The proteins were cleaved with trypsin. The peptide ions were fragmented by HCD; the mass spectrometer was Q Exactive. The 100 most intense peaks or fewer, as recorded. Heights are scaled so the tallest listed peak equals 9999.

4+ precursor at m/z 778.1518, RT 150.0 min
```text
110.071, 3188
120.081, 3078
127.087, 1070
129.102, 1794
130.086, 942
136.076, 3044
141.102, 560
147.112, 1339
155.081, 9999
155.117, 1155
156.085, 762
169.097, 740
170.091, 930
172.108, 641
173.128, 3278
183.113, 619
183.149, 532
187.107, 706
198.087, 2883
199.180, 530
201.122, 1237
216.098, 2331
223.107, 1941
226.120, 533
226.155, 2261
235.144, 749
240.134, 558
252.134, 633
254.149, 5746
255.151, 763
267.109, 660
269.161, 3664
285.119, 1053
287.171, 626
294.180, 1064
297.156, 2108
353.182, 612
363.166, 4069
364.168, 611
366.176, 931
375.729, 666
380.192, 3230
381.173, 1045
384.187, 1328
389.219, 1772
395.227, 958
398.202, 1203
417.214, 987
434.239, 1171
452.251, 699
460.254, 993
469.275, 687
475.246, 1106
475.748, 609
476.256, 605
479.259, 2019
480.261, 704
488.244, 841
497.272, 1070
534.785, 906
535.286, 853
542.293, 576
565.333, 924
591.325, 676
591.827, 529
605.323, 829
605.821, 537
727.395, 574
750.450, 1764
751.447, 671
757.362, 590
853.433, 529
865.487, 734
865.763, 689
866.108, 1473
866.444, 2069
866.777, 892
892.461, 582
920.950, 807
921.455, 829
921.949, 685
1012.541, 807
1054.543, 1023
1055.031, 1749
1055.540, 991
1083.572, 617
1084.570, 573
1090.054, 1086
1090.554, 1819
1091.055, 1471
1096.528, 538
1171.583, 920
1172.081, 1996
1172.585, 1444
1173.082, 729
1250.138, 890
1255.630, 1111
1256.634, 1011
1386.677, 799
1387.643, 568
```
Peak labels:
  147.112 y1 +K
  294.180 y2 +F
  395.227 y3 +T
  565.333 y5 +GL
  750.450 y6 +K[Carbamidomethyl]
  375.729 y6++
  865.487 y7 +D
  1012.541 y8 +F
  1083.572 y9 +A
  542.293 y9++
  1255.630 y11 +GD
  1386.677 y12 +M
  920.950 y16++
  1054.543 y19++ +GPI
  1090.054 y20++ +A
  1171.583 y21++ +Y
  865.763 y24+++ +PGV
  216.098 b3 +GGT
  129.102 y1-H2O
  130.086 y1-NH3
  198.087 b3-H2O
  297.156 b4-H2O
  384.187 b5-H2O
  497.272 b6-H2O
  226.120 int AGP
  254.149 int PGV
  417.214 int PGVY
  110.071 imm. H
  120.081 imm. F
  136.076 imm. Y
  255.151 int PGV isotope
  751.447 y6 isotope
  921.455 y16++ isotope
  921.949 y16++ 2nd isotope
  1084.570 y9 isotope
  1090.554 y20++ isotope
  1091.055 y20++ 2nd isotope
  1172.081 y21++ isotope
  1172.585 y21++ 2nd isotope
  1173.082 y21++ 3rd isotope
  1256.634 y11 isotope
Hits:
1. GGTVSIPGVYAGPIHGFLMGDAFDK[Carbamidomethyl]GLTFK	70%